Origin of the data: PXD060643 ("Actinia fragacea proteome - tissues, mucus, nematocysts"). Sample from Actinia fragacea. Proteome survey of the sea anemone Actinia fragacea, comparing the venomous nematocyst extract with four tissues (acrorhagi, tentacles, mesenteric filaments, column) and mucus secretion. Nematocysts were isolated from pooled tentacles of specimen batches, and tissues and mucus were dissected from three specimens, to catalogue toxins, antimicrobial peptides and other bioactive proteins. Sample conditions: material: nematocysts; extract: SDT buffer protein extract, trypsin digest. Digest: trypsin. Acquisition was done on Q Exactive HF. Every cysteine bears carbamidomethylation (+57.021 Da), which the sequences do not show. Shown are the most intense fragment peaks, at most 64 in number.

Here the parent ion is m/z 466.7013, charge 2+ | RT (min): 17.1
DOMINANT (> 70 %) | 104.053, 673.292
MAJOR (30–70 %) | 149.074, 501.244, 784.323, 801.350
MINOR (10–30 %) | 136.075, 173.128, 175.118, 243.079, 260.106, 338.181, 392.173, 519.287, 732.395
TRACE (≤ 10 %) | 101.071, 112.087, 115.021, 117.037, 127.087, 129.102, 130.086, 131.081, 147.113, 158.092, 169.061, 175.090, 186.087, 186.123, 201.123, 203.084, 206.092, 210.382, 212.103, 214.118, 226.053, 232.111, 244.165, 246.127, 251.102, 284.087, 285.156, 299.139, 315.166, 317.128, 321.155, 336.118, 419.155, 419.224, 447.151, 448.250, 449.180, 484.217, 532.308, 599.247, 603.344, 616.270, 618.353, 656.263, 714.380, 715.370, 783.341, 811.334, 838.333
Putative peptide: MQGDYYR
Match confidence: near certain
Monoisotopic mass: 931.3858 Da
Explained intensity: 71%
Bond coverage: 6 of 6
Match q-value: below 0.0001
Matched peaks:
| m/z | ion |
|---|---|
| 101.071 | Q immonium |
| 104.053 | M immonium |
| 112.087 | R-17 immonium |
| 136.075 | Y immonium |
| 158.092 | y1-17 |
| 175.118 | y1 |
| 186.087 | internal QG |
| 232.111 | a2 |
| 243.079 | b2-17 |
| 260.106 | b2 |
| 317.128 | b3 |
| 321.155 | y2-17 |
| 336.118 | internal GDY |
| 338.181 | y2 |
| 392.173 | y6-18^2 |
| 484.217 | y3-17 |
| 501.244 | y3 |
| 599.247 | y4-17 |
| 616.270 | y4 |
| 656.263 | y5-17 |
| 673.292 | y5 |
| 783.341 | y6-18 |
| 784.323 | y6-17 |
| 801.350 | y6 |